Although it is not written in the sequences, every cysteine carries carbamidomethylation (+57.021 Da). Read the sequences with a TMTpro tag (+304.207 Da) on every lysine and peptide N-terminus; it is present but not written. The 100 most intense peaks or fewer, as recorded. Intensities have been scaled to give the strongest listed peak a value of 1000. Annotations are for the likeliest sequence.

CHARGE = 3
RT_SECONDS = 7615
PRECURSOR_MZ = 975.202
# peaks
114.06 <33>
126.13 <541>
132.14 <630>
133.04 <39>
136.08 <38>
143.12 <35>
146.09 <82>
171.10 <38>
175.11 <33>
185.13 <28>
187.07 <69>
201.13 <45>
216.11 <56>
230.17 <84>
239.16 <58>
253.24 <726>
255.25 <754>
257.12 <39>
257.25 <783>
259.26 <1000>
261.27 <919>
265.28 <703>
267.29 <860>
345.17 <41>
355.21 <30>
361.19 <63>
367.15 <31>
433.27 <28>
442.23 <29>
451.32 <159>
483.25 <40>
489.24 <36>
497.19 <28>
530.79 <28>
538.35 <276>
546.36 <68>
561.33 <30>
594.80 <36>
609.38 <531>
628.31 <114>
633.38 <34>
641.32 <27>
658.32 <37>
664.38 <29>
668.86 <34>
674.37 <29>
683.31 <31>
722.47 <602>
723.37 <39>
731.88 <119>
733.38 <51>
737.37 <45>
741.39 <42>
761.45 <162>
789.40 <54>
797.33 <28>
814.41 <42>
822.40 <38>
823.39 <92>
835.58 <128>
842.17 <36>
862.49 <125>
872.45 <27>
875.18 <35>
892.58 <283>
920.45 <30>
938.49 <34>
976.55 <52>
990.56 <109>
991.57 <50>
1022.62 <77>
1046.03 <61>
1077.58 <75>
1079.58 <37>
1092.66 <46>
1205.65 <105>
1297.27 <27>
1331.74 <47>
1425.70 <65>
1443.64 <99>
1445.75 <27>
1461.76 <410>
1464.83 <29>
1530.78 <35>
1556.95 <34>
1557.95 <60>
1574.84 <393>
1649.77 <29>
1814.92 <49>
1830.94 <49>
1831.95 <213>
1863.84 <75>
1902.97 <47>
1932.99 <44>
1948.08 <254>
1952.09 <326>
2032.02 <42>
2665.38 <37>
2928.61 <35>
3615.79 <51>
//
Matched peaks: y1 +K = 451.32, y2 +S = 538.35, y3 +A = 609.38, y4 +L = 722.47, y6 +GI = 892.58, y8 +AE = 1092.66, b1 +Q = 433.27, b2 +L = 546.36, b3 +S = 633.38, b4 +Q = 761.45, b5 +T = 862.49, b6 +Q = 990.56, b7 +S = 1077.58, b8 +Q = 1205.65, b10 +QQ = 1461.76, b11 +I = 1574.84, b13 +QE = 1831.95, b14 +A = 1902.97, b15 +E = 2032.02, y10-H2O = 1331.74, b13-NH3 = 1814.92, reporter = 126.13, reporter = 132.14, b6 13C = 991.57
Rank 1: QLSQTQSQQQIQEAEGILASK 99%
Monoisotopic mass: 2922.5908 Da
Intensity explained: 35%
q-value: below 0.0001
Neutral mass: 2922.584 Da
Residues the ladder does not order: Q12-E13, G16-I17

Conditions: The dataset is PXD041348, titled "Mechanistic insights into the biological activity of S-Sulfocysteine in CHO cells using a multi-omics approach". The sample under study is from Cricetulus griseus. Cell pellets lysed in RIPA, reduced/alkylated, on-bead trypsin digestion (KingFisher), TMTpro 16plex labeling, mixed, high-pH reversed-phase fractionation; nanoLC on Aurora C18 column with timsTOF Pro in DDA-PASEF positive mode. Conditions of this sample: run type: fraction series; strain: CHO-K1 GS; material: cells; extract: tryptic peptides, high pH reversed-phase fraction; fraction: fraction 3. The enzyme used for digestion was trypsin. MS used: timsTOF Pro.